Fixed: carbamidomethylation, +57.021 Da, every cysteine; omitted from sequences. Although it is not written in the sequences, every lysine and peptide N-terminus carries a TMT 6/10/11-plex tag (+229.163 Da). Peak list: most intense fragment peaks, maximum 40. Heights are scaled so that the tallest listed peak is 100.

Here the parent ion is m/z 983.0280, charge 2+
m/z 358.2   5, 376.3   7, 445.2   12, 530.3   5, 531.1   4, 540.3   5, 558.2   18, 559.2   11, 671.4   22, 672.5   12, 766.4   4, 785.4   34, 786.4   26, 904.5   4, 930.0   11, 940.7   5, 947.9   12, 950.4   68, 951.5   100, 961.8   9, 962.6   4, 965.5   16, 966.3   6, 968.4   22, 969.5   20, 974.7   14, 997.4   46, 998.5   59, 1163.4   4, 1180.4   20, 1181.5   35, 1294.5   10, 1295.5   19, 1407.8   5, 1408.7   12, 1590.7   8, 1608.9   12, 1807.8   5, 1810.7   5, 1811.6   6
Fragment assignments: 376.3 = y1, 766.4 = y4, 968.4 = y5, 1180.4 = y7, 1294.5 = y8, 1407.8 = y9, 445.2 = b2, 558.2 = b3, 671.4 = b4, 785.4 = b5, 997.4 = b7, 950.4 = y5-H2O, 1163.4 = y7-NH3, 1590.7 = y11-NH3, 540.3 = b3-H2O, 1181.5 = b8-H2O, 1295.5 = b9-H2O, 530.3 = a3, 672.5 = b4 iso1
Peptide matches:
  QSIINPDW(ox)NFEK, 0.90
Backbone bonds with an ion: 7 of 11; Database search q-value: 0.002; Organism: Mus musculus; Order not fixed by the main ion series: Q1-S2, P6-D7, N9-E11

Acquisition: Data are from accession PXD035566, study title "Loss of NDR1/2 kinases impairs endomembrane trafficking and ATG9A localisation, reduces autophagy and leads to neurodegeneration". Organism: Mus musculus. Experimental condition: strain: C57BL/6J background; material: hippocampus; time: postnatal day 20; extract: total proteome (phospho-enrichment flow-through), high-pH reversed-phase fraction; tmt mix: 5 control and 5 Ndr1/2 double knockout hippocampi; fraction: high-pH fraction 4. Digested with trypsin. Which instrument and fragmentation? Orbitrap Eclipse and CID. MS2 resolution: low (0.5 m/z tolerance).